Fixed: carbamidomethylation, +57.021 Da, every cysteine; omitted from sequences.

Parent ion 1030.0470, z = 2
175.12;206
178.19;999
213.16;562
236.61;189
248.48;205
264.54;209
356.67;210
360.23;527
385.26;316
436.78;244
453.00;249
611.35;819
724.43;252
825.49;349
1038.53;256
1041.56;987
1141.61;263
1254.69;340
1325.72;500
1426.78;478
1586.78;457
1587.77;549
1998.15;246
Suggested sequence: VLFICTANVTDTIPEPLR [99%]
Modified residues: only the fixed ones
Calculated monoisotopic mass: 2058.0820 Da
Precursor mass error: -1.2 ppm
Intensity explained: 62%
Bonds covered: 12 of 17
Protein's organism: Homo sapiens
Neutral mass: 2058.079 Da
Interpreted peaks: y1 175.12 | b2 213.16 | b3 360.23 | y3 385.26 | y5 611.35 | y6 724.43 | y7 825.49 | y9 1041.56 | y11 1254.69 | y12 1325.72 | y13 1426.78 | y14 1586.78

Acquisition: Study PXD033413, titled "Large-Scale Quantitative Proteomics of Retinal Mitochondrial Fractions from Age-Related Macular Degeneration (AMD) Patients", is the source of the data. The sample was obtained from Homo sapiens. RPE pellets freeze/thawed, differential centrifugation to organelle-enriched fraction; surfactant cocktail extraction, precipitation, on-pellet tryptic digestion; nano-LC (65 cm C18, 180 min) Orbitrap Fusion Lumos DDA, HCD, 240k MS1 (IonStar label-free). Sample details: material: retinal pigment epithelium, organelle-enriched fraction; clinical group: no AMD (Minnesota Grading System stage 1). Protease used: trypsin. Measurements were performed with Orbitrap Fusion Lumos as the instrument.